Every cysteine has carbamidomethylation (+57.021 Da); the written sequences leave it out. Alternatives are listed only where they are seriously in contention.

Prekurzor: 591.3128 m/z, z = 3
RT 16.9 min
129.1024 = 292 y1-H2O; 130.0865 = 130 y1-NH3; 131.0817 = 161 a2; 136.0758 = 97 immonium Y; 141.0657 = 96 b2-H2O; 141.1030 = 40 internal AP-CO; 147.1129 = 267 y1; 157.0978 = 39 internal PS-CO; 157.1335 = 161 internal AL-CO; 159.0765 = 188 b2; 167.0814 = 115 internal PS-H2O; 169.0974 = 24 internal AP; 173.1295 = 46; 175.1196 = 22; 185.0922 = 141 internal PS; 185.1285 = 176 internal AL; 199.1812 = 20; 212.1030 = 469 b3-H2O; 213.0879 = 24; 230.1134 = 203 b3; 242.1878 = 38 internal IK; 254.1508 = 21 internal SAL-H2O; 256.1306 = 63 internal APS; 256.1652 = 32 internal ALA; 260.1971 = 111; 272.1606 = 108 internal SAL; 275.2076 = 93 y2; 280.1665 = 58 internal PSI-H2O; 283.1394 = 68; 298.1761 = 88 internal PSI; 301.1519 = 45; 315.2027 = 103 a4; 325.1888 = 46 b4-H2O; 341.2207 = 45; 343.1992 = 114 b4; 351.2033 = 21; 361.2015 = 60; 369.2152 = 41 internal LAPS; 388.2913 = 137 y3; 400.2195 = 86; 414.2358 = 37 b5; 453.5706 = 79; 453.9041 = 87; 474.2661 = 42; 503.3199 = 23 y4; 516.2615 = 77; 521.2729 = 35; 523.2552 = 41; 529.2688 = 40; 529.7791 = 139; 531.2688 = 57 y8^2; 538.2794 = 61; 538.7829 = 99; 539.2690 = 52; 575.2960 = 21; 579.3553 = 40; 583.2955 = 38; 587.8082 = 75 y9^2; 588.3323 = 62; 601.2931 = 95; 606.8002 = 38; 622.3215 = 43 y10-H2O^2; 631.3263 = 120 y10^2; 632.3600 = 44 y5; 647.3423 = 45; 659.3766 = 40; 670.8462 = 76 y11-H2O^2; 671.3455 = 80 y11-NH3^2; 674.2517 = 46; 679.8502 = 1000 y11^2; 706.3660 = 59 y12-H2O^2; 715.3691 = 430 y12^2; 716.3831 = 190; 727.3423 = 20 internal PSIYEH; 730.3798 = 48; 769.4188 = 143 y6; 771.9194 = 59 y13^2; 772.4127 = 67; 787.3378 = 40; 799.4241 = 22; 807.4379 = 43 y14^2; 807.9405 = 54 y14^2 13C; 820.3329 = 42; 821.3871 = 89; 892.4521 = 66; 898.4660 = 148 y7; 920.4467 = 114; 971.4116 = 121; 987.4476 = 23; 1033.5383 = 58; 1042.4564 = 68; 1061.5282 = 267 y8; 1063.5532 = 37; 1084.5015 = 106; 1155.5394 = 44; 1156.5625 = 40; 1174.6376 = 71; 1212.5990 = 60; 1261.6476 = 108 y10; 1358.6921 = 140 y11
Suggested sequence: ASALAPSIYEHEDIKK
Certainty: almost certain
Chemical formula: C79H126N20O26
Theoretical neutral mass: 1770.9152 Da
Mass error: +0.8 ppm
Protein: DNA replication licensing factor MCM4 (MCM4, P33991)
Species: Homo sapiens
Observed mass: 1770.917 Da
Residues the ladder does not order: A1-S2

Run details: Derived from Homo sapiens. Sample conditions: run type: fraction series; strain: Hep3B; material: cells; health: hepatocellular carcinoma; method: Q Exactive, data-dependent LC-MS/MS; fraction: fraction 24. Fragmentation = HCD.